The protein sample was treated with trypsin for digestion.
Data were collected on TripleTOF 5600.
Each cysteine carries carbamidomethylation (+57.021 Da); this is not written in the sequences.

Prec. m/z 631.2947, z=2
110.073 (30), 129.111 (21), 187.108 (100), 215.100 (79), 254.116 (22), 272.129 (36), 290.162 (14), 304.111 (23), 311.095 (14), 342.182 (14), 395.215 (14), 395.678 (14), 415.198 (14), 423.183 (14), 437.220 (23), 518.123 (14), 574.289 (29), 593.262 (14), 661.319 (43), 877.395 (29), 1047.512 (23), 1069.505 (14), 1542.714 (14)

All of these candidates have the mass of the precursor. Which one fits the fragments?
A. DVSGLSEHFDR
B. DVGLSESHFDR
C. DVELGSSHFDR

Option B.

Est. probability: 99%
Peaks accounted for: 110.073 imm(H), 187.108 a2, 215.100 b2, 254.116 b3-H2O, 272.129 b3, 395.678 y6 2+, 437.220 y3, 574.289 y4, 661.319 y5, 877.395 y7, 1047.512 y9